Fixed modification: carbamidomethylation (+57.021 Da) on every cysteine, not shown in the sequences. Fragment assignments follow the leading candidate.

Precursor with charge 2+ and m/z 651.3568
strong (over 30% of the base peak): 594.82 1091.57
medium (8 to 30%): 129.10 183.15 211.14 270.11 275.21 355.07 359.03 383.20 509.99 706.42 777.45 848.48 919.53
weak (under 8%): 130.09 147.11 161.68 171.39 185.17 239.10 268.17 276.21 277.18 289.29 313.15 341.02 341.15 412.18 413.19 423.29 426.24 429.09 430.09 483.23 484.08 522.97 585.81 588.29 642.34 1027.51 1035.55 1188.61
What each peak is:
147.11,y1
275.21,y2
706.42,y7
777.45,y8
848.48,y9
919.53,y10
1091.57,y12
1188.61,y13
594.82,y13 2+
211.14,b2
268.17,b3
383.20,b4
1027.51,b12
129.10,y1-H2O
130.09,y1-NH3
585.81,y13-H2O 2+
183.15,a2
270.11,int. PGD
341.15,int. PGDA
412.18,int. PGDAA
Candidates, best first: {"LPGDAAASSSAVKK": 0.99}
Share of listed intensity explained: 71%
Bonds covered: 9 of 13
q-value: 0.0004
Source protein: RNA polymerase I-specific transcription initiation factor RRN3 (RRN3, Q9NYV6)
Location: 10-23
Organism: Homo sapiens
Measured neutral mass: 1300.699 Da
Order taken from the database: S8-V12

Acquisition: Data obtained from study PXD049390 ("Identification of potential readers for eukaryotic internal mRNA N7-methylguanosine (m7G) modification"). Material from Homo sapiens was analysed. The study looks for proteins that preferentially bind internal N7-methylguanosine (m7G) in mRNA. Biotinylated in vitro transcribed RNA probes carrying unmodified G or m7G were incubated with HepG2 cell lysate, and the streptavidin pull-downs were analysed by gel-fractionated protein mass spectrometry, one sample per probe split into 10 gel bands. Recorded for this sample: strain: HepG2; material: cell lysate; extract: biotinylated RNA probe streptavidin pull-down; fraction: gel band 04. The enzyme used for digestion was trypsin. Spectra were acquired on Orbitrap Fusion Lumos.